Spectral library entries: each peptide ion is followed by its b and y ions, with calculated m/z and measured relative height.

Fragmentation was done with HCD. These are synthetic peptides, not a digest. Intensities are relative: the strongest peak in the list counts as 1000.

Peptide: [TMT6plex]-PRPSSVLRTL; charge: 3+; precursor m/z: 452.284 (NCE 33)
132.102; 294 y1
233.150; 431 y2
242.166; 39 b2++
290.692; 39 b3++
301.205; 59 y5++
334.208; 196 b4++
377.724; 196 b5++
388.237; 59 y7++
389.251; 294 y3
427.258; 1000 b6++
436.764; 98 y8++
483.800; 667 b7++
502.335; 981 y4
601.403; 529 y5
688.435; 824 y6
775.467; 353 y7
853.509; 59 b6
872.520; 137 y8

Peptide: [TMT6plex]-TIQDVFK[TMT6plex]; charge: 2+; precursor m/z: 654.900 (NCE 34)
331.218; 625 b1
376.276; 500 y1
444.302; 375 b2
523.344; 500 y2
572.361; 250 b3
622.413; 875 y3
687.387; 1000 b4
737.440; 250 y4
786.456; 250 b5
865.498; 250 y5
978.582; 250 y6

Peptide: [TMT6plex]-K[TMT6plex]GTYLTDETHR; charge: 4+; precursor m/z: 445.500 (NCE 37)
156.593; 40 y2++
175.119; 340 y1
207.116; 50 y3++
294.218; 20 b1++
312.178; 160 y2
322.728; 80 b2++
329.151; 20 y5++
373.252; 740 b3++
379.675; 10 y6++
413.226; 270 y3
454.784; 1000 b4++
511.326; 250 b5++
542.268; 250 y4
561.850; 50 b6++
619.363; 220 b7++
657.295; 250 y5
683.885; 30 b8++
734.408; 10 b9++
745.497; 20 b3
758.343; 160 y6
871.427; 10 y7
908.561; 20 b4

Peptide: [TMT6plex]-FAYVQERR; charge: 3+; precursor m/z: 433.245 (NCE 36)
166.114; 270 y2++
175.119; 460 y1
294.664; 30 y4++
331.220; 80 y2
344.198; 30 y5++
377.239; 380 b1
425.730; 40 y6++
448.276; 1000 b2
460.263; 50 y3
461.249; 100 y7++
588.321; 70 y4
611.339; 640 b3
687.390; 50 y5
710.407; 150 b4
838.466; 70 b5
850.453; 30 y6
921.490; 50 y7
967.509; 30 b6

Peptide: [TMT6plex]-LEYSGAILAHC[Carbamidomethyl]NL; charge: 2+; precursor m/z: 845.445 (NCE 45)
246.145; 20 y2
343.254; 260 b1
406.175; 20 y3
472.297; 470 b2
543.234; 20 y4
635.360; 210 b3
722.392; 220 b4
779.414; 720 b5
850.451; 1000 b6
963.535; 310 b7
1076.619; 70 b8
1147.656; 20 b9